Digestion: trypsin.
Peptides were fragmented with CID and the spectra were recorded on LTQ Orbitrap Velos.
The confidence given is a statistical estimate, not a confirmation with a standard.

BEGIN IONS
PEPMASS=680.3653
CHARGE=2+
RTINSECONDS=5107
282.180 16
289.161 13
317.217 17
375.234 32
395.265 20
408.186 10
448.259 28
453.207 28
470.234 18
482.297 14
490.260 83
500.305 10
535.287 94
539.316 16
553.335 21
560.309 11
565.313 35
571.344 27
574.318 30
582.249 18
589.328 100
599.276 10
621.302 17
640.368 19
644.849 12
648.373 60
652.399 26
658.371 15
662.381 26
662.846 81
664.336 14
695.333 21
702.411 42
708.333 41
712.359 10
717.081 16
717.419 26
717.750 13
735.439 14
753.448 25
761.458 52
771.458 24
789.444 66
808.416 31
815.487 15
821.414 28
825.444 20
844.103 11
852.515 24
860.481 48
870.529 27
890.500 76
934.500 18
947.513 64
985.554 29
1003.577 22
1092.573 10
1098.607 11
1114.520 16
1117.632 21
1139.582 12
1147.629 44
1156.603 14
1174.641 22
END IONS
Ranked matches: {"ANGNLQ(+0.98)ILSMLGK": "99%"}
PTMs: deamidation on Q6
Error: -5.0 ppm
Intensity explained: 32%
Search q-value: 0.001
Observed mass: 1358.716 Da
Residues the ladder does not order: G12-K13
Ion assignments: y3 317.22; y4 448.26; y5 535.29; y6 648.37; y7 761.46; y8 890.50; y9 1003.58; y10 1117.63; y11 1174.64; y12++ 644.85; b5 470.23; b6 599.28; b7 712.36; b8 825.44; b11 1156.60; b5-NH3 453.21; b6-NH3 582.25; b7-NH3 695.33; b8-NH3 808.42; b11-NH3 1139.58